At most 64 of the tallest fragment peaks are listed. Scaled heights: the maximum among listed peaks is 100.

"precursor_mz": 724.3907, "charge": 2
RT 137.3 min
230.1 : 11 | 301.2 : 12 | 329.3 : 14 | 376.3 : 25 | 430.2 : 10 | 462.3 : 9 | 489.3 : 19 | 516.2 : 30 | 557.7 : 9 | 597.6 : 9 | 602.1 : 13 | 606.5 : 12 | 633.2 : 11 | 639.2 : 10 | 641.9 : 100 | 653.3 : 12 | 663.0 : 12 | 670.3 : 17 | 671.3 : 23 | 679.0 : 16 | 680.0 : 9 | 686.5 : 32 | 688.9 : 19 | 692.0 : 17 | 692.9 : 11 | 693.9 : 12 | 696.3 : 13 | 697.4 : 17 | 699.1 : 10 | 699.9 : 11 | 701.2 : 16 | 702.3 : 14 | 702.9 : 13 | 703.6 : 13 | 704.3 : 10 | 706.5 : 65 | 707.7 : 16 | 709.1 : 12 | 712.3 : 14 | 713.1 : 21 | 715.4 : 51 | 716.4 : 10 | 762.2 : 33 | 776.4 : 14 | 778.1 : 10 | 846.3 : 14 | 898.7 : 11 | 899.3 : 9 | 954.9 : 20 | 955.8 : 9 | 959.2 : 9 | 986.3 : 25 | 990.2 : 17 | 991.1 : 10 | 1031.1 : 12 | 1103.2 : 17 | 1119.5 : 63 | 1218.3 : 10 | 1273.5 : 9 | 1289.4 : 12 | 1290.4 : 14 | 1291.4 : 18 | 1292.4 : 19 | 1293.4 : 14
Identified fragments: y6 = 686.5 | y7 +C[Carbamidomethyl] = 846.3 | y9 +C[Carbamidomethyl]L = 1119.5 | b1 +[TMT6plex]-V = 329.3 | b2 +C[Carbamidomethyl] = 489.3 | b3 +L = 602.1 | b4 +C[Carbamidomethyl] = 762.2 | b6 +PM = 990.2 | b9 +IIG = 1273.5 | a1 = 301.2 | precursor-H2O(2+) = 715.4 | b6 isotope = 991.1
ID: [TMT6plex]-VC[Carbamidomethyl]LC[Carbamidomethyl]PMIIGR - very high
Molecular formula: C59[13C]4H111N16[15N]O15S3
Explained intensity: 25%
Cleavages seen: 6 of 9
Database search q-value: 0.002
Protein: General transcription and DNA repair factor IIH helicase subunit XPD (ERCC2, P18074)
Residues: 488-497
Taxon: Homo sapiens
Observed mass: 1446.767 Da

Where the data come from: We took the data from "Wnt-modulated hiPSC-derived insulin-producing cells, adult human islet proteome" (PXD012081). Species sampled: Homo sapiens. The sample: run type: fraction series; material: hiPSC-derived pancreatic endocrine cells and adult pancreatic islets (mixed in TMT pool); extract: basic pH reversed-phase peptide fraction. Protease used: trypsin. Fragment spectra were generated by CID and measured on Orbitrap Fusion. Low-resolution MS/MS; allow 0.5 m/z on fragment masses.